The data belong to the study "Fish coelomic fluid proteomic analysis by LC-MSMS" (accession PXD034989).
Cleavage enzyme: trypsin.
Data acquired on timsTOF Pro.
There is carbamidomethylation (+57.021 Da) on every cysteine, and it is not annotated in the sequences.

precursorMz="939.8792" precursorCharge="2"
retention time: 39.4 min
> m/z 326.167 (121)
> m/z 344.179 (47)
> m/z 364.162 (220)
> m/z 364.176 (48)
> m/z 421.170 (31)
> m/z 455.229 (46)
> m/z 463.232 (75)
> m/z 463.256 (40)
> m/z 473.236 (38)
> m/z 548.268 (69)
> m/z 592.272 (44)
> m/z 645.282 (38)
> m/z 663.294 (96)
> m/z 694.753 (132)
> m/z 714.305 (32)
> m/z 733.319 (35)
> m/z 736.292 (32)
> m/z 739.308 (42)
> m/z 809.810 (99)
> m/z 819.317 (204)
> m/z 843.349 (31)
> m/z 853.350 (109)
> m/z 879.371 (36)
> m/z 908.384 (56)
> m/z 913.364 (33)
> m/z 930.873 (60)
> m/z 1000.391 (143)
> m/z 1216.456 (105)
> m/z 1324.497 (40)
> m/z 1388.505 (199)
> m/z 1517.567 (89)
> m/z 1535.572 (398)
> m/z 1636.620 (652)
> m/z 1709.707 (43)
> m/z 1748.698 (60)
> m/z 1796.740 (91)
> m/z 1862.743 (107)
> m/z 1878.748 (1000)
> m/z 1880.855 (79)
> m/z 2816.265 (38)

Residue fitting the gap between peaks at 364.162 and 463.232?
Gap of 99.070 observed, consistent with residue mass 99.068 for valine (V).

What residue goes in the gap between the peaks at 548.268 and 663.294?
Gap of 115.026 observed, consistent with residue mass 115.027 for aspartate (D).

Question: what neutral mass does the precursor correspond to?
Take the m/z, subtract 1.00728, multiply what remains by 2, and you get 1877.744 Da.

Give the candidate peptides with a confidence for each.
EITFGDSEM(+15.99)NM(+15.99)EVCGK
Posterior probability: 0.99
Could also be: none in contention

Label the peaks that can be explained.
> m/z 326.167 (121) [b3-H2O]
> m/z 344.179 (47) [b3]
> m/z 364.162 (220) [y3]
> m/z 364.176 (48) [n/a]
> m/z 421.170 (31) [int. TFGD]
> m/z 455.229 (46) [n/a]
> m/z 463.232 (75) [y4]
> m/z 463.256 (40) [n/a]
> m/z 473.236 (38) [b4-H2O]
> m/z 548.268 (69) [b5]
> m/z 592.272 (44) [y5]
> m/z 645.282 (38) [b6-H2O]
> m/z 663.294 (96) [b6]
> m/z 694.753 (132) [y12^2]
> m/z 714.305 (32) [n/a]
> m/z 733.319 (35) [n/a]
> m/z 736.292 (32) [n/a]
> m/z 739.308 (42) [y6]
> m/z 809.810 (99) [y14-H2O^2]
> m/z 819.317 (204) [n/a]
> m/z 843.349 (31) [n/a]
> m/z 853.350 (109) [y7]
> m/z 879.371 (36) [b8]
> m/z 908.384 (56) [n/a]
> m/z 913.364 (33) [n/a]
> m/z 930.873 (60) [prec-H2O^2]
> m/z 1000.391 (143) [y8]
> m/z 1216.456 (105) [y10]
> m/z 1324.497 (40) [n/a]
> m/z 1388.505 (199) [y12]
> m/z 1517.567 (89) [y13-H2O]
> m/z 1535.572 (398) [y13]
> m/z 1636.620 (652) [y14]
> m/z 1709.707 (43) [n/a]
> m/z 1748.698 (60) [n/a]
> m/z 1796.740 (91) [n/a]
> m/z 1862.743 (107) [n/a]
> m/z 1878.748 (1000) [prec]
> m/z 1880.855 (79) [n/a]
> m/z 2816.265 (38) [n/a]

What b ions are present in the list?
b3, b5, b6 and b8.

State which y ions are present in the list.
y3, y4, y5, y6, y7, y8, y10, y12, y13 and y14.

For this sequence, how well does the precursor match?
By calculation the m/z is 939.8814, which means an error of -2.3 ppm.